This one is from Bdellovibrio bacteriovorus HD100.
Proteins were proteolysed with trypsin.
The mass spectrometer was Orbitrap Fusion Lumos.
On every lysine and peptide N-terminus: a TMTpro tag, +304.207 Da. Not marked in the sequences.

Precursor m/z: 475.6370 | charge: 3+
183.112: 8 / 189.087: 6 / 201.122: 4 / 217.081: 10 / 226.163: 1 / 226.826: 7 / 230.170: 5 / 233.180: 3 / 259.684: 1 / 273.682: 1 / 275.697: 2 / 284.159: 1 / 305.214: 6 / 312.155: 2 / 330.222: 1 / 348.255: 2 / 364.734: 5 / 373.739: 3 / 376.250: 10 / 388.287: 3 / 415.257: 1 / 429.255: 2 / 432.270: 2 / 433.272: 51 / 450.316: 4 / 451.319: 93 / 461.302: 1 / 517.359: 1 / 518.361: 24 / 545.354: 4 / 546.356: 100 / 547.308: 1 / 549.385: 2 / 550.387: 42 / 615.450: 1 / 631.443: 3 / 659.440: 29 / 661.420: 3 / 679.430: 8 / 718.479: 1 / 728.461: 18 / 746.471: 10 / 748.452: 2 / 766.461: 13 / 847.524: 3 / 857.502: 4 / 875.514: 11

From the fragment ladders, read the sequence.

The precursor at m/z 475.6370, charge 3+, has a neutral mass of 1423.889 Da.

Start at 19.018 (water plus a proton) and follow the y series from the C-terminus:
y1 451.319: +432.301 = K(+304.21)
y2 550.387: +99.068 = V
y3 679.430: +129.043 = E
y4 766.461: +87.031 = S
Delta (MH+ - last y): 658.44 = residues not identified by this step

Starting from a proton (1.007), the b series reads from the N-terminus:
b1 376.250: +375.243 = A with the terminal +304.21
b2 433.272: +57.022 = G
b3 546.356: +113.084 = L/I
b4 659.440: +113.084 = L/I
b5 746.471: +87.031 = S
b6 875.514: +129.043 = E
From the last b ion to the whole peptide (MH+, less water): 531.37 = a gap (could be K(+304.21) + V, in either order)

AGILSEVK matches; calculated mass 1423.890 Da. The mass differences alone cannot distinguish L from I.

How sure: 99%
Peak assignments: 183.112: internal LS-18 | 189.087: internal SE-28 | 201.122: internal LS | 217.081: internal SE | 226.163: y1^2+ | 275.697: y2^2+ | 305.214: tag ion | 348.255: a1 | 376.250: b1 | 415.257: b2-18 | 433.272: b2 | 451.319: y1 | 518.361: a3 | 546.356: b3 | 550.387: y2 | 631.443: a4 | 659.440: b4 | 661.420: y3-18 | 679.430: y3 | 718.479: a5 | 728.461: b5-18 | 746.471: b5 | 748.452: y4-18 | 766.461: y4 | 847.524: a6 | 857.502: b6-18 | 875.514: b6